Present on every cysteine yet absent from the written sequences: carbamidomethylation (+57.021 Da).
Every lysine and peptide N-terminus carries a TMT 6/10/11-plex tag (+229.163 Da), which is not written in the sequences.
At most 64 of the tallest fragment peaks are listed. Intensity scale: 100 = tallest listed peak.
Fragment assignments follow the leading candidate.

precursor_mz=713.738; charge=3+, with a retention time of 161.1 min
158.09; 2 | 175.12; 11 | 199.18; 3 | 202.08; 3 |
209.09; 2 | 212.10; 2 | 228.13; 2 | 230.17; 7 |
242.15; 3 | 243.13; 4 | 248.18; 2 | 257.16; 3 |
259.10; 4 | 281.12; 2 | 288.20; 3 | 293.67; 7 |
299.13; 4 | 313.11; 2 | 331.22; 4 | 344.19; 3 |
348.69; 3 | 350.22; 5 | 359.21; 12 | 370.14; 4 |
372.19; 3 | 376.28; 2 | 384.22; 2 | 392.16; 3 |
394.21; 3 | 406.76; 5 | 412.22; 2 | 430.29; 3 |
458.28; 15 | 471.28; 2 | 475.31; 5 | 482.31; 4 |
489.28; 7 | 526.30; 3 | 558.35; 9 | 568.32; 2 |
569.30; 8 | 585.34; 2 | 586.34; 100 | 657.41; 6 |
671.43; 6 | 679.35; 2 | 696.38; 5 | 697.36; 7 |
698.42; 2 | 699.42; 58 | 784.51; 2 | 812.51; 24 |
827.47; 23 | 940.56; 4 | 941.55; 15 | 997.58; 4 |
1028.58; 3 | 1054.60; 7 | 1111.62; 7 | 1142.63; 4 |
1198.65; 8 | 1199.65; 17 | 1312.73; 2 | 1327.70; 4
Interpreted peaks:
- y1-NH3+, 158.09
- y1+, 175.12
- int(GGS), 202.08
- int(PGG), 212.10
- int(VQ), 228.13
- intact tag, 230.17
- int(QL), 242.15
- y2+, 288.20
- y6++, 293.67
- int(PGGS), 299.13
- a1+, 331.22
- y7-H2O++, 348.69
- b1+, 359.21
- int(PGGSL), 412.22
- a2+, 430.29
- b2+, 458.28
- y5+, 489.28
- a3+, 558.35
- b3+, 586.34
- a4+, 671.43
- y7-H2O+, 696.38
- y7-NH3+, 697.36
- b4+, 699.42
- y8+, 827.47
- y9+, 940.56
- y10+, 997.58
- b7+, 1028.58
- y11+, 1054.60
- y12+, 1111.62
- b9+, 1142.63
- b10+, 1199.65
- b11+, 1312.73
Likeliest peptide: EVQLVETGGGLIQPGGSLR
Match probability: 99%
Other contenders: none close
Mods: only the fixed ones; Share of listed intensity explained: 71%; Backbone bonds with an ion: 13 of 18; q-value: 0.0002; Observed mass: 2138.192 Da; Residues the ladder does not order: V5-T7, I12-Q13, G15-S17

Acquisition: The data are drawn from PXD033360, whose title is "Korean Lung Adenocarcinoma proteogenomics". The specimen is from Homo sapiens. The sample: material: lung tissue; clinical group: never-smoker lung adenocarcinoma without EGFR or ALK alteration; extract: tryptic peptides, high-pH reversed-phase fraction, global proteome; fraction: 16. Proteins were cut into peptides with trypsin. Instrument = Q Exactive; fragmentation = HCD.